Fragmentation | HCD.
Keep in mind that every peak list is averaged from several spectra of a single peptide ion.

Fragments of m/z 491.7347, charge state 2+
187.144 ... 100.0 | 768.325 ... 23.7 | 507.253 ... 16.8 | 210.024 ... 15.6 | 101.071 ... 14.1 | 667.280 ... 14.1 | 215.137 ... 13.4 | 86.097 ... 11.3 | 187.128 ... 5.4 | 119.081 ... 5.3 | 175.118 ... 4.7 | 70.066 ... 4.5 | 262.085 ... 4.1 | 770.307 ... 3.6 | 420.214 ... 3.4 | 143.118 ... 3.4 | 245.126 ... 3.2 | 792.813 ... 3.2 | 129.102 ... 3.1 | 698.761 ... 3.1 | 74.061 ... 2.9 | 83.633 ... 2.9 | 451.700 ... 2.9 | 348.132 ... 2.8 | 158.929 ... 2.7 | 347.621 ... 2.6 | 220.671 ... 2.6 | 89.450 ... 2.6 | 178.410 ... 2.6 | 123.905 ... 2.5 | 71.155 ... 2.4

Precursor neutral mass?
981.455 Da, obtained as 2 × (m/z − 1.00728).

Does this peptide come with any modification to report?
Yes. What should be reported: carbamidomethylation on C4.

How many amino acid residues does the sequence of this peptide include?
9 residues in total.

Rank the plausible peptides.
TITC[+57.0215]SASSR
P(correct): 99%
Alternatives: none

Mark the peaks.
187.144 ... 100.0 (a2) | 768.325 ... 23.7 (y7) | 507.253 ... 16.8 (y5) | 210.024 ... 15.6 (n/a) | 101.071 ... 14.1 (n/a) | 667.280 ... 14.1 (y6) | 215.137 ... 13.4 (b2) | 86.097 ... 11.3 (immonium L/I) | 187.128 ... 5.4 (n/a) | 119.081 ... 5.3 (n/a) | 175.118 ... 4.7 (y1) | 70.066 ... 4.5 (n/a) | 262.085 ... 4.1 (int(TC[+57.0215])) | 770.307 ... 3.6 (n/a) | 420.214 ... 3.4 (y4) | 143.118 ... 3.4 (n/a) | 245.126 ... 3.2 (y2-17) | 792.813 ... 3.2 (n/a) | 129.102 ... 3.1 (n/a) | 698.761 ... 3.1 (n/a) | 74.061 ... 2.9 (a1) | 83.633 ... 2.9 (n/a) | 451.700 ... 2.9 (n/a) | 348.132 ... 2.8 (n/a) | 158.929 ... 2.7 (n/a) | 347.621 ... 2.6 (n/a) | 220.671 ... 2.6 (n/a) | 89.450 ... 2.6 (n/a) | 178.410 ... 2.6 (n/a) | 123.905 ... 2.5 (n/a) | 71.155 ... 2.4 (n/a)

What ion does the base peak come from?
The peak at m/z 187.144 belongs to a2, i.e. the first 2 residues (TI), charge 1+, minus CO.

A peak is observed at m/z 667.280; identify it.
The identity of the m/z 667.280 peak is y6: the last 6 residues (CSASSR), charge 1+.